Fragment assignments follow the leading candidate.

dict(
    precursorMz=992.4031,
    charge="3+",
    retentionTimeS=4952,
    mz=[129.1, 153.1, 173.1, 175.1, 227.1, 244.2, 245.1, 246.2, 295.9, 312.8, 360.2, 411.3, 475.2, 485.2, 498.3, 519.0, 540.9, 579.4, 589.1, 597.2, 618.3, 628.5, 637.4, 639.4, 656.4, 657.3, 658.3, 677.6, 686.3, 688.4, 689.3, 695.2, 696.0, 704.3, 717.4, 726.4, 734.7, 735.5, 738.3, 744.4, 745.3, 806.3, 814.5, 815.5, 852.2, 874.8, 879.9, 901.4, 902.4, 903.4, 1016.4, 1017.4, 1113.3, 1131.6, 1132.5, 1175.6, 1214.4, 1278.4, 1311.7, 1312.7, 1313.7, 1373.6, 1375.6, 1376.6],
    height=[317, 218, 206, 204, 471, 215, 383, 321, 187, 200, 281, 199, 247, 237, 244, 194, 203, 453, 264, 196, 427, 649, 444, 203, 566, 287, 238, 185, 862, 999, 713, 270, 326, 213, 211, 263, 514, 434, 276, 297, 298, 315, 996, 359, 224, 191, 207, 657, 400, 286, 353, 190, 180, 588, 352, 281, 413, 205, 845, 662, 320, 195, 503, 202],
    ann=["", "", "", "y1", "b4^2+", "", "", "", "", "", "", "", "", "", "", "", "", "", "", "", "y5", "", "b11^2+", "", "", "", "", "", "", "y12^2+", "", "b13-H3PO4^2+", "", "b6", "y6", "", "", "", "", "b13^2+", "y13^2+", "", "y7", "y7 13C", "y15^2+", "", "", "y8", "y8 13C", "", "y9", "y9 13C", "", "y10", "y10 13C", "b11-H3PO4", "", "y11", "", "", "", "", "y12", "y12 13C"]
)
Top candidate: ESVHNHS[+79.9663]DGDDVDIPM[+15.9949]DDSPVNEEAR
Assignment confidence: 75%
Alternatives: ES[+79.9663]VHNHSDGDDVDIPM[+15.9949]DDSPVNEEAR, probability 20%
Same sequence; the site is what is uncertain.
Protein: Serine/arginine (SR)-type shuttling mRNA binding protein HRB1 (HRB1, P38922)
Species: Saccharomyces cerevisiae
Precursor neutral mass: 2974.187 Da

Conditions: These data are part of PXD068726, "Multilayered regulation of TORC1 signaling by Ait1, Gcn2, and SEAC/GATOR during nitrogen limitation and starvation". The biological source of the sample is Saccharomyces cerevisiae. Digestion protease: trypsin. The mass spectrometer used for acquisition was Orbitrap Fusion Lumos. Fragment tolerance: 0.5 m/z.